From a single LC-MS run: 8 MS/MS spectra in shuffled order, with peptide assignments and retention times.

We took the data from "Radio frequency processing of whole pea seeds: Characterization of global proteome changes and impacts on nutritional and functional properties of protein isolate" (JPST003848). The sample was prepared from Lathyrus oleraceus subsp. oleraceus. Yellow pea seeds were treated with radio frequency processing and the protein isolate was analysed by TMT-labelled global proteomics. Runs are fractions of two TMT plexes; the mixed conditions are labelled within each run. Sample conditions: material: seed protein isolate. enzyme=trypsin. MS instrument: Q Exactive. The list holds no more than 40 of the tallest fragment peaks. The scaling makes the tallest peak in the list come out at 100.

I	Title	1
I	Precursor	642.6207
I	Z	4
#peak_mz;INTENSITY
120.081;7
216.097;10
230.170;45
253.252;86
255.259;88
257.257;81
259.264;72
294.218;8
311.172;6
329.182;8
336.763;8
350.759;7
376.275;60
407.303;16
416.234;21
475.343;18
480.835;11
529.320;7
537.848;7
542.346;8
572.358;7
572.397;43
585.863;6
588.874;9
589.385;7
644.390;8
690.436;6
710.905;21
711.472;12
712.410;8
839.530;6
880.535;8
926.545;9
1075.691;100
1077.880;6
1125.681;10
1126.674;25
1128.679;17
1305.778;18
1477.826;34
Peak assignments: imm F at 120.08; whole tag at 230.17; b1(2+) at 294.22; b2(2+) at 350.76; y1 at 376.28; b3(2+) at 407.30; y2 at 475.34; b4(2+) at 480.84; y3-NH3 at 572.36; b6(2+) at 588.87; y3 at 589.39; b7-H2O(2+) at 644.39; y4 at 690.44; b8(2+) at 710.91; b5 at 1075.69; b7 at 1305.78; b9 at 1477.83
Peptide candidates:
#1 [TMT6plex]-K[TMT6plex]ILFDTEDGEISATNVK[TMT6plex] (near certain)
Elution time: 60.6 minutes

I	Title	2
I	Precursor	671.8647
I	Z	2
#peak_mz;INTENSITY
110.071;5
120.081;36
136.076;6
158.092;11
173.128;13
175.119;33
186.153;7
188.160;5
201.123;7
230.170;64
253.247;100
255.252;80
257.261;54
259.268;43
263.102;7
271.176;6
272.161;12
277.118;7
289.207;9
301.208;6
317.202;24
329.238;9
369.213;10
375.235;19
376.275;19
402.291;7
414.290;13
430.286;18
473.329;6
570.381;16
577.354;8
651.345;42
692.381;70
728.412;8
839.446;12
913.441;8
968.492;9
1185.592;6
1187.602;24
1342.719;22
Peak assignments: imm F at 120.08; y1-NH3 at 158.09; y1 at 175.12; whole tag at 230.17; y2-NH3 at 271.18; a1 at 289.21; b1 at 317.20; y3 at 375.24; a2 at 402.29; b2 at 430.29; b3 at 577.35; y5 at 651.35; b4 at 692.38; b5 at 839.45; y7 at 913.44; b6 at 968.49; p at 1342.72
Peptide candidates:
#1 [TMT6plex]-SIFDFESIR (near certain)
Elution time: 67.5 minutes

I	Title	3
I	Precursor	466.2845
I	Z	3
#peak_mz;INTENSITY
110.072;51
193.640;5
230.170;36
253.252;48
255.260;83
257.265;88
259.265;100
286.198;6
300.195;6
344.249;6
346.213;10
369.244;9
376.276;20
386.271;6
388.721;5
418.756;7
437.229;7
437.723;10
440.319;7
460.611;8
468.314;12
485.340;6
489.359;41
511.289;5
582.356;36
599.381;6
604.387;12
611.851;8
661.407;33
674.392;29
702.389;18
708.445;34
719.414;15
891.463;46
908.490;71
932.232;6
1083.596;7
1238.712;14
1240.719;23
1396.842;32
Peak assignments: imm H at 110.07; b1(2+) at 193.64; whole tag at 230.17; b3(2+) at 300.20; y1 at 376.28; b1 at 386.27; b5-NH3(2+) at 388.72; p-NH3(3+) at 460.61; b2-NH3 at 468.31; b2 at 485.34; y2 at 489.36; b7(2+) at 511.29; b3-NH3 at 582.36; b3 at 599.38; y3 at 604.39; y4 at 661.41; b4-NH3 at 719.41; b6-NH3 at 891.46; b6 at 908.49; p at 1396.84
Peptide candidates:
#1 [TMT6plex]-RVNHGDLK[TMT6plex] (near certain)
Elution time: 14.8 minutes

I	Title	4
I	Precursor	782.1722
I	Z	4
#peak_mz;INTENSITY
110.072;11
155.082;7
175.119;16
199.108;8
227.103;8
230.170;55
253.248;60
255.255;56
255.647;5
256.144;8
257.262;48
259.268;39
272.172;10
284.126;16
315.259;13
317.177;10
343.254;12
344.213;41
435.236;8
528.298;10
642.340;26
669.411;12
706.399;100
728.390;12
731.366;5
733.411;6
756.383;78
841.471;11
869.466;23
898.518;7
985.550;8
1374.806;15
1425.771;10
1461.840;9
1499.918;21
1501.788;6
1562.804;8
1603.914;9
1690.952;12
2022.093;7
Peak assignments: imm H at 110.07; GP internal at 155.08; y1 at 175.12; PE-CO internal at 199.11; PE internal at 227.10; whole tag at 230.17; y2 at 272.17; PEG internal at 284.13; b1 at 344.21; PSHL internal at 435.24; b3 at 528.30; b4 at 642.34; PVK[TMT6plex]D internal at 669.41; y6 at 706.40; a5 at 728.39; b5 at 756.38; a6 at 841.47; b6 at 869.47; y10 at 1374.81; y11 at 1461.84; y13 at 1603.91; y14 at 1690.95
Peptide candidates:
#1 [TMT6plex]-NPSNNLPEGPWSAASPVK[TMT6plex]DPSHLPR (near certain)
Elution time: 54.7 minutes

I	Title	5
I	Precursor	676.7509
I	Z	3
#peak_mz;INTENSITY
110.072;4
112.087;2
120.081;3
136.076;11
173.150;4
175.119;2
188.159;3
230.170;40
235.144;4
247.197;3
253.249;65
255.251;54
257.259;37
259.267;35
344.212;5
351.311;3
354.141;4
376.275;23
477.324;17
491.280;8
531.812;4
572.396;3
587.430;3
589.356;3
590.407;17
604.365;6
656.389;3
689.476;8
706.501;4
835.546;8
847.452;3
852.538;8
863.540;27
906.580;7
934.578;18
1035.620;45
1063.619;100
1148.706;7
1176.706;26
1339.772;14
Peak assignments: imm F at 120.08; imm Y at 136.08; whole tag at 230.17; y1 at 376.28; y2 at 477.32; y3-H2O at 572.40; b1 at 587.43; y3 at 590.41; y4 at 689.48; a2 at 706.50; a3 at 835.55; y5 at 852.54; b3 at 863.54; a4 at 906.58; b4 at 934.58; a5 at 1035.62; b5 at 1063.62; a6 at 1148.71; b6 at 1176.71; b7 at 1339.77
Peptide candidates:
#1 [TMT6plex]-K[TMT6plex]FEAEIYVLTK[TMT6plex] (near certain)
Elution time: 64.4 minutes

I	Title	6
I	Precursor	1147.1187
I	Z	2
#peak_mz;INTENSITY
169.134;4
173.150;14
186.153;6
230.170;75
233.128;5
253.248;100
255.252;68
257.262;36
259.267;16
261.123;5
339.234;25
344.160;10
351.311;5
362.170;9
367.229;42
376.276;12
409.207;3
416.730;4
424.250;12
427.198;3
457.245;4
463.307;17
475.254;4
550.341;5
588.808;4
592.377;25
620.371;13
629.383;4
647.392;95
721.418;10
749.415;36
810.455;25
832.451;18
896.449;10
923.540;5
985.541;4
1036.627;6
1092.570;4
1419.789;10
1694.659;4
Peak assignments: whole tag at 230.17; PY-CO internal at 233.13; PY internal at 261.12; a1 at 339.23; PYT-H2O internal at 344.16; PYT internal at 362.17; b1 at 367.23; y1 at 376.28; b2 at 424.25; y2 at 463.31; PYTL internal at 475.25; y3 at 550.34; a4 at 592.38; b4 at 620.37; y4-H2O at 629.38; y4 at 647.39; a5 at 721.42; b5 at 749.42; y5 at 810.46; b6-CH4SO at 832.45; b6 at 896.45; y6 at 923.54; y7 at 1036.63; b8-CH4SO at 1092.57; b11-CH4SO at 1419.79
Peptide candidates:
#1 [TMT6plex]-HGPVEM[Oxidation]PYTLLYPSSK[TMT6plex] (near certain)
Elution time: 53.5 minutes

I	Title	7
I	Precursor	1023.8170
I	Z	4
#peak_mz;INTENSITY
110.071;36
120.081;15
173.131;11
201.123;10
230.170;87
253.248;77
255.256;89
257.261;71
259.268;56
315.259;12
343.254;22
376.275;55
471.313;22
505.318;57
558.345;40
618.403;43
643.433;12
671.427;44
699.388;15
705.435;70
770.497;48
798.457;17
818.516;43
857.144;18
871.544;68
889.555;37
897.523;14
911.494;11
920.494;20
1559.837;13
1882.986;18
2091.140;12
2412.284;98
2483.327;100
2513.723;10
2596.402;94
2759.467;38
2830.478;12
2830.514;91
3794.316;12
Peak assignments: imm H at 110.07; imm F at 120.08; SI internal at 201.12; whole tag at 230.17; a1 at 315.26; b1 at 343.25; y1 at 376.28; b2 at 471.31; y2 at 505.32; b3 at 558.35; y3 at 618.40; a4 at 643.43; b4 at 671.43; y4 at 705.44; b5 at 770.50; y5 at 818.52; b6 at 871.54; y6 at 889.56; b21(3+) at 920.49; b15 at 1882.99; b18 at 2412.28; b19 at 2483.33; b20 at 2596.40; b21 at 2759.47; b22 at 2830.51
Peptide candidates:
#1 [TMT6plex]-LQSIVTPLSEFDHADK[TMT6plex]GDALYAMELALSLEK[TMT6plex] (near certain)
Elution time: 99.3 minutes

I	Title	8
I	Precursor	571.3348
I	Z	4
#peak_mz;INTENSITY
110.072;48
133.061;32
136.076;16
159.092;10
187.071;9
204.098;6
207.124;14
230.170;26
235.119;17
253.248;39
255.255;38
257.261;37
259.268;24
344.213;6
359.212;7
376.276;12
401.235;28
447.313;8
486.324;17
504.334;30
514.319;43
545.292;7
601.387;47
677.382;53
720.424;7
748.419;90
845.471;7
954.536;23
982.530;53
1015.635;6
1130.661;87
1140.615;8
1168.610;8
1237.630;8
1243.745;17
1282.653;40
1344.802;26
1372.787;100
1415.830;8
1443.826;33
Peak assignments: imm H at 110.07; imm W at 159.09; whole tag at 230.17; b1 at 359.21; y1 at 376.28; y2 at 447.31; y3-H2O at 486.32; y3 at 504.33; b2 at 545.29; y4 at 601.39; b4 at 1015.64; b5 at 1130.66; b6 at 1243.75; b7 at 1372.79; a8 at 1415.83; b8 at 1443.83
Peptide candidates:
#1 [TMT6plex]-EWIK[TMT6plex]DIEAHTPGAK[TMT6plex] (near certain)
Elution time: 53.7 minutes